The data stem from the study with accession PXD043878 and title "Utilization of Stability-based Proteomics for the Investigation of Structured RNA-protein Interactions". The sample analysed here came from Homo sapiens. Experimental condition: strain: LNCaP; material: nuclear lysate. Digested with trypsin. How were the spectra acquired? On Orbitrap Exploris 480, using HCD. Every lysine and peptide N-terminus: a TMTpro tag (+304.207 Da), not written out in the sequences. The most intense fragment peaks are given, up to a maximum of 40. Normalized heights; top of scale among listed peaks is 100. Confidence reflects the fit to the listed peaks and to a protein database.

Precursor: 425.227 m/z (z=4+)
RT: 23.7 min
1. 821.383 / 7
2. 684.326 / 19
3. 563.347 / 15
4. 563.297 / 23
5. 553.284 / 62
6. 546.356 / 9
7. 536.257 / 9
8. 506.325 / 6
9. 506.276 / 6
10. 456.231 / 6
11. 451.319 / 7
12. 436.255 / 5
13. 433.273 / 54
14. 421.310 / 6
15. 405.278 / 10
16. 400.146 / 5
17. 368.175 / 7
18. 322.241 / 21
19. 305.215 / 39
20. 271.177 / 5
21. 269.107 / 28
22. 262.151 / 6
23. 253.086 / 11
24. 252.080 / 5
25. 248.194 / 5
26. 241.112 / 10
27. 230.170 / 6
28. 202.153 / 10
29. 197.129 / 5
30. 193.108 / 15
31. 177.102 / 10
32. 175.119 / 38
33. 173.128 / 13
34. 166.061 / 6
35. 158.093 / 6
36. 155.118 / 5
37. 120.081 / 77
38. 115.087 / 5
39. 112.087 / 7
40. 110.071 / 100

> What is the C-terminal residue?
Arginine, symbol R.

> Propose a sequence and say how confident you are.
QLTVMHMPGHSR
P(correct): 99%

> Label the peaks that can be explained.
175.119 (y1+), 262.151 (y2+), 456.231 (y4+), 553.284 (y5+), 684.326 (y6+), 821.383 (y7+), 433.273 (b1+), 546.356 (b2+), 158.093 (y1-NH3+), 536.257 (y5-NH3+), 405.278 (a1+), 241.112 (internal-MH-CO), 269.107 (internal-MH), 368.175 (internal-VMH), 400.146 (internal-MHM), 110.071 (imm(H)), 112.087 (imm(R-NH3)), 305.215 (cleaved tag)